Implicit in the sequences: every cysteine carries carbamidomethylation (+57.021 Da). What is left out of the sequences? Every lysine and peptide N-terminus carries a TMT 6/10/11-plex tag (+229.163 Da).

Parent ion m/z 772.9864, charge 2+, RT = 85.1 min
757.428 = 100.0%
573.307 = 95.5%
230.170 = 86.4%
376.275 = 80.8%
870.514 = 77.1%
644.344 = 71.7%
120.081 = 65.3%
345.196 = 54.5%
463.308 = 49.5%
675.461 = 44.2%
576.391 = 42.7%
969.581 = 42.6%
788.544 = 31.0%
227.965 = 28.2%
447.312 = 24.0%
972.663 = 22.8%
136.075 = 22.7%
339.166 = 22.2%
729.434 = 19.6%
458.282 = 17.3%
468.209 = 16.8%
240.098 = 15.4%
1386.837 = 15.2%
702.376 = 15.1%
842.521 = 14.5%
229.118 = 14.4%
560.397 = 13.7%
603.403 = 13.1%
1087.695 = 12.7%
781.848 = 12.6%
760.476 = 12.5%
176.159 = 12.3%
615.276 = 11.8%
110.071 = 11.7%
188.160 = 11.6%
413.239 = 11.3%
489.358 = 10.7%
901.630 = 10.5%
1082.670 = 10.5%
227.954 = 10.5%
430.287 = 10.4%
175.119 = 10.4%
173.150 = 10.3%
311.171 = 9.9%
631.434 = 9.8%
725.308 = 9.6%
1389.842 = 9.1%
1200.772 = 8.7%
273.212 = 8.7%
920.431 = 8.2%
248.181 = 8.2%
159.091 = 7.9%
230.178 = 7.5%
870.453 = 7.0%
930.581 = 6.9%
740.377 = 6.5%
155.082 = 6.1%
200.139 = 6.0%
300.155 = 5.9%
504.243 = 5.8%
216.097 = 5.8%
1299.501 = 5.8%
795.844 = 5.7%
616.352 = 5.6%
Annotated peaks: y_1 +K (376.28), y_2 +S (463.31), y_3 +I (576.39), y_4 +V (675.46), y_5 +I (788.54), y_6 +L (901.63), y_7 +A (972.66), y_8 +D (1087.70), y_9 +L (1200.77), b_1 +D (345.20), b_2 +L (458.28), b_3 +D (573.31), b_4 +A (644.34), b_5 +L (757.43), b_6 +I (870.51), b_7 +V (969.58), b_8 +I (1082.67), a_2 (430.29), a_4 (616.35), a_5 (729.43), a_6 (842.52), LD internal (229.12), LDA internal (300.16), LDAL internal (413.24), intact tag (230.17)
Assignment: DLDALIVISK (0.99)
PTMs: only the fixed ones
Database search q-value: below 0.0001
Neutral mass: 1543.958 Da

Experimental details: The origin of the sample is Drosophila melanogaster. Sample conditions: material: embryos; time: 18-24 h after egg laying; extract: anti-HA immunoprecipitation; mixed conditions: BRWD3-HA IP and Oregon-R control IP, 3 replicates each. Digest: trypsin. The measurements used Orbitrap Fusion as the mass spectrometer and HCD for fragmentation.